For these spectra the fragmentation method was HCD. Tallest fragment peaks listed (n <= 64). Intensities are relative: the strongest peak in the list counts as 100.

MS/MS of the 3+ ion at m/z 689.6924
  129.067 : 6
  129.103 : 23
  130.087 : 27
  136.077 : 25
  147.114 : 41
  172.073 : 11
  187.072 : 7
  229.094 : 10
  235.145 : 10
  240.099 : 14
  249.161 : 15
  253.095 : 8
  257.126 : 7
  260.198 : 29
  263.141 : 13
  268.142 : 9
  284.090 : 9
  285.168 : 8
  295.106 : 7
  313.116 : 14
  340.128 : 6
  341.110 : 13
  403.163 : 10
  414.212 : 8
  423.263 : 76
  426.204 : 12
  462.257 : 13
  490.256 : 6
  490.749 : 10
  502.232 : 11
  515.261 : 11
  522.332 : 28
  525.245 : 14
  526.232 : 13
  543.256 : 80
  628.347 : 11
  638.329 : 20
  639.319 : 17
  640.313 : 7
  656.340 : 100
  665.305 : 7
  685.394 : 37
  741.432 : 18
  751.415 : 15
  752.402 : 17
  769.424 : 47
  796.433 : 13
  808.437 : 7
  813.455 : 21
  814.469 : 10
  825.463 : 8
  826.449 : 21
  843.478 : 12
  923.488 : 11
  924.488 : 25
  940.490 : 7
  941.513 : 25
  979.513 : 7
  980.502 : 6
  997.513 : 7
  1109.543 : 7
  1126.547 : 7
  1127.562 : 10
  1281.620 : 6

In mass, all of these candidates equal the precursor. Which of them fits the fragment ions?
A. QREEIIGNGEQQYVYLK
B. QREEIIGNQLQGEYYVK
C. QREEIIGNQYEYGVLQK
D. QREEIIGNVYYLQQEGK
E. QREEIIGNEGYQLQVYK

A fits best. Matches among the b and y ions: 16 for A, 9 for B, 9 for C, 9 for D and 11 for E.

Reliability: 0.99
Fragment matches:
y1	147.114
y2	260.198
y3	423.263
y4	522.332
y5	685.394
y6	813.455
y7	941.513
b2	285.168
b3	414.212
b4	543.256
b5	656.340
b6	769.424
b7	826.449
b8	940.490
b9	997.513
b10	1126.547
y1-H2O	129.103
y1-NH3	130.087
y6-NH3	796.433
y7-NH3	924.488
y11-NH3	1281.620
b2-NH3	268.142
b4-H2O	525.245
b4-NH3	526.232
b5-H2O	638.329
b5-NH3	639.319
b6-H2O	751.415
b6-NH3	752.402
b7-H2O	808.437
b9-H2O 2+	490.256
b9-NH3 2+	490.749
a4	515.261
a5	628.347
a6	741.432
internal GN	172.073
internal GE	187.072
internal GNG	229.094
internal YV-CO	235.145
internal QQ	257.126
internal YV	263.141
internal YVY	426.204
imm. Y	136.077